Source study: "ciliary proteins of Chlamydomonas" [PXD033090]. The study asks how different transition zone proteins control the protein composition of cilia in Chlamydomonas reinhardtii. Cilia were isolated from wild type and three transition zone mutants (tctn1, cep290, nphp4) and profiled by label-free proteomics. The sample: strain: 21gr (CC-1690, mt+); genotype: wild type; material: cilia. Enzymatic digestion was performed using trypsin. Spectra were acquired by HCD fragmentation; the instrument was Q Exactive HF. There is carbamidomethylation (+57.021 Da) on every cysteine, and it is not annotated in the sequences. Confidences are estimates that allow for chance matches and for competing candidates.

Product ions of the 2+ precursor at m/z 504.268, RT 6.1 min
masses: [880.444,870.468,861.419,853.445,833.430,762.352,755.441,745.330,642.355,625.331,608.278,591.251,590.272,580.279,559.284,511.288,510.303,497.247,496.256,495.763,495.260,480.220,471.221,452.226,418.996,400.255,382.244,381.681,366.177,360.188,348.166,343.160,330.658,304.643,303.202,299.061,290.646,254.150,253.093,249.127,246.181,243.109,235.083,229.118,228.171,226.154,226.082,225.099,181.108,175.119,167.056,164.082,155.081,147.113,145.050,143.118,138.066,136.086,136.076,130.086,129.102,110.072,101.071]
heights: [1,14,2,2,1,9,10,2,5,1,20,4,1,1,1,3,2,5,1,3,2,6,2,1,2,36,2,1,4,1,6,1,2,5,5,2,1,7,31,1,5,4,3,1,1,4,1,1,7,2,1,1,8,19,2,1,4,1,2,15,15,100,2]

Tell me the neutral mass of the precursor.
With 1.00728 as the proton mass, (m/z − 1.00728) × 2 = 1006.521 Da.

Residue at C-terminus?
Lysine [K].

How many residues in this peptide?
Peptide length = 9 residues.

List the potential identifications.
HDLNQPGVK (prob. 0.99)

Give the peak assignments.
147.113	y1
246.181	y2
303.202	y3
400.255	y4
642.355	y6
755.441	y7
870.468	y8
253.093	b2
366.177	b3
480.220	b4
608.278	b5
304.643	b5 2+
762.352	b7
381.681	b7 2+
861.419	b8
129.102	y1-H2O
130.086	y1-NH3
228.171	y2-H2O
382.244	y4-H2O
511.288	y5-NH3
625.331	y6-NH3
853.445	y8-NH3
235.083	b2-H2O
348.166	b3-H2O
590.272	b5-H2O
591.251	b5-NH3
745.330	b7-NH3
225.099	a2
452.226	a4
580.279	a5
833.430	a8
495.260	parent-H2O 2+
155.081	int(PG)
229.118	int(DL)
243.109	int(NQ)
254.150	int(PGV)
343.160	int(DLN)
471.221	int(DLNQ)
101.071	immonium Q
110.072	immonium H

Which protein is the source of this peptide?
Uncharacterized protein (CHLRE_11g469000v5, A8JC52), residues 86 to 94.

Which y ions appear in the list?
y1, y2, y3, y4, y6, y7 and y8.